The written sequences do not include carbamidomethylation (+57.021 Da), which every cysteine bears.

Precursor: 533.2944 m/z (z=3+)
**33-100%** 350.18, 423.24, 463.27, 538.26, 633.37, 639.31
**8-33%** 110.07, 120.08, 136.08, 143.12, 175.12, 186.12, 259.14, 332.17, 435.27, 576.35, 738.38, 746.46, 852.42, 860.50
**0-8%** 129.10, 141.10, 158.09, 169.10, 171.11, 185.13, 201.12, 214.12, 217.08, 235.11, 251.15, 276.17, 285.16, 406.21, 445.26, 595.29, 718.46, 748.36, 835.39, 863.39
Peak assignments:
ion	m/z
y6	738.38
y7	852.42
b2	201.12
b5	633.37
b6	746.46
b7	860.50
y1-H2O	129.10
y7-NH3	835.39
a6	718.46
imm Y	136.08
Interpretation: SLRYLINSYNNLK
Confidence: 70%
Runners-up: something else, 30%
Observed mass: 1596.861 Da

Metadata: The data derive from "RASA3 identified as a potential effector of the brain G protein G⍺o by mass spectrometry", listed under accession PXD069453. The sample was prepared from Mus musculus. Proteins were subjected to digestion with trypsin. Instrument used: Q Exactive Plus.